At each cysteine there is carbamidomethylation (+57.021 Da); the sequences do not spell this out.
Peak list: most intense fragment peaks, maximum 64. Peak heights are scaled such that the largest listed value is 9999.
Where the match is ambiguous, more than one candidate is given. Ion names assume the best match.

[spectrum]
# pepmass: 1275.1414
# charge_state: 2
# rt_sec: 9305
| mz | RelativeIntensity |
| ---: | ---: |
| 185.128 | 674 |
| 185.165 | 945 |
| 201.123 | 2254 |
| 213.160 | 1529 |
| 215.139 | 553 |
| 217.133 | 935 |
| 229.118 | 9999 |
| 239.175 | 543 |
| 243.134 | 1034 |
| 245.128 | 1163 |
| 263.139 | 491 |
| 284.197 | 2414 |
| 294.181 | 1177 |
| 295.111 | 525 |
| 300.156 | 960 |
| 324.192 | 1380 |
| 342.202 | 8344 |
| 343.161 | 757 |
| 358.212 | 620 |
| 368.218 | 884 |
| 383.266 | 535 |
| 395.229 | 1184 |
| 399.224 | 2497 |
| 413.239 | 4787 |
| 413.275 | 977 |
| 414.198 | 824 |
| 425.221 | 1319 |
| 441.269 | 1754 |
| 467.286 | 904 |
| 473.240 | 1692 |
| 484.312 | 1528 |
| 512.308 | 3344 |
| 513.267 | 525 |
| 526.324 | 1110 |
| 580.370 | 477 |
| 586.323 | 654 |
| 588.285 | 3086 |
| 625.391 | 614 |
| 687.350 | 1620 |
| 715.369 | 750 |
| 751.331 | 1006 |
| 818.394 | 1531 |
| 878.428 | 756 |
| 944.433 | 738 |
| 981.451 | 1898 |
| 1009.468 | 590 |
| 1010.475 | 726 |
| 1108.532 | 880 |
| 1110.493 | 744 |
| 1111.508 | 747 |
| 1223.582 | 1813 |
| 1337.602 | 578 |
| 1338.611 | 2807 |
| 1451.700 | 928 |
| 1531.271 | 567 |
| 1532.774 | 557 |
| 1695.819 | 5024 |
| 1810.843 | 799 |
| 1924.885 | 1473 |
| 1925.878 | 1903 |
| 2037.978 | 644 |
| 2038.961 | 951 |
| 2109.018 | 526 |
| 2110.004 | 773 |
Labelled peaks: 294.181 = y2, 425.221 = y3, 588.285 = y4, 687.350 = y5, 818.394 = y6, 981.451 = y7, 1110.493 = y8, 1223.582 = y9, 1338.611 = y10, 1451.700 = y11, 1695.819 = y13, 1810.843 = y14, 1924.885 = y15, 2037.978 = y16, 2109.018 = y17, 229.118 = b2, 342.202 = b3, 441.269 = b4, 512.308 = b5, 625.391 = b6, 1010.475 = y16-H2O^2+, 324.192 = b3-H2O, 201.123 = a2, 413.275 = a4, 484.312 = a5, 185.128 = internal AI, 185.165 = internal IV-CO, 213.160 = internal IV, 215.139 = internal EI-CO, 217.133 = internal PF-CO, 243.134 = internal EI, 245.128 = internal PF, 263.139 = internal VY, 284.197 = internal IVA, 295.111 = internal YM, 343.161 = internal IND, 358.212 = internal PFI, 413.239 = internal EIVA, 414.198 = internal AIND, 473.240 = internal DPFI, 586.323 = internal PFIDL, 715.369 = internal PFIDLE, 1925.878 = y15 isotope
Peptide: VEIVAINDPFIDLEYMVYMFK
Reliability: secure, 99%
Calculated mass: 2548.2634 Da; Precursor error: +1.9 ppm; Cleavages seen: 17 of 20; Residues whose order the peaks leave open: V1-E2, P9-F10, F20-K21

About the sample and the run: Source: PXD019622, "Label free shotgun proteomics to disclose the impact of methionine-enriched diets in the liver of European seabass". Sample species: Dicentrarchus labrax. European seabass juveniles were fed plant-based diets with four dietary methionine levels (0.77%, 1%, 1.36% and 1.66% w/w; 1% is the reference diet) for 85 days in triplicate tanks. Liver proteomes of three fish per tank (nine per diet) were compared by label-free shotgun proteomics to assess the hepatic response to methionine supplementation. Recorded for this sample: material: liver; time: 85 days of feeding. Protein digestion was performed with trypsin. Tandem mass spectra were obtained on Q Exactive.